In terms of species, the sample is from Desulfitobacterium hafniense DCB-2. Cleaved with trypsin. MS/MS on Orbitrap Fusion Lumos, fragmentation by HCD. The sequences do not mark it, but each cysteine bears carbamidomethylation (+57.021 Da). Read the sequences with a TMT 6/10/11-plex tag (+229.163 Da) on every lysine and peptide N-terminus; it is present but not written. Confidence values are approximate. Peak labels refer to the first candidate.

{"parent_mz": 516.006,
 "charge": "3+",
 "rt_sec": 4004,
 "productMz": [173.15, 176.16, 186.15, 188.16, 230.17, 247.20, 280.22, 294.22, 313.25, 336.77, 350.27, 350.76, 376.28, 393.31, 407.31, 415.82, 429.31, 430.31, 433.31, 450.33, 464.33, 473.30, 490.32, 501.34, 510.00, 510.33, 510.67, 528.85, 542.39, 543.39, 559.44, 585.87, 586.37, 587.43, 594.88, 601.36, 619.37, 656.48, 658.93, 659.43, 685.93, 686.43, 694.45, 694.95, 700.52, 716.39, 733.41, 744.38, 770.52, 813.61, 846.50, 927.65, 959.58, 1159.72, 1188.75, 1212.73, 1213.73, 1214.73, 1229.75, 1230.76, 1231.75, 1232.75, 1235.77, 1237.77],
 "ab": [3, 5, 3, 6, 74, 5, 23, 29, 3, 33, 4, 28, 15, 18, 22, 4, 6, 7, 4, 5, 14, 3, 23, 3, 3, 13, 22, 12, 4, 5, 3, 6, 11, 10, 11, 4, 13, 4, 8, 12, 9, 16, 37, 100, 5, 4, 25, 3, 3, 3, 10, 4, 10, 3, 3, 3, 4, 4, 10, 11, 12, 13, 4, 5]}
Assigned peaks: 230.17: whole tag | 294.22: b1 2+ | 350.76: b2 2+ | 733.41: y4 | 490.32: y2 | 510.67: prec-NH3 3+ isotope | 407.31: b3 2+ | 376.28: y1 | 464.33: b4 2+ | 619.37: y3 | 510.33: prec-NH3 3+ | 528.85: b5 2+ | 846.50: y5 | 587.43: b1 | 959.58: y6 | 585.87: b6 2+ | 700.52: b2 | 601.36: y3-H2O | 716.39: y4-NH3 | 927.65: b4 | 510.00: prec-H2O 3+ | 473.30: y2-NH3 | 813.61: b3 | 559.44: a1
Candidate peptides:
1. KLLNENK	high
Modifications: only the fixed ones | Molecular formula: C61[13C]12H127N14[15N]3O18 | Calculated mass: 1544.9859 Da | Share of listed intensity explained: 45% | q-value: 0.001 | Measured neutral mass: 1544.996 Da | Order not fixed by the main ion series: none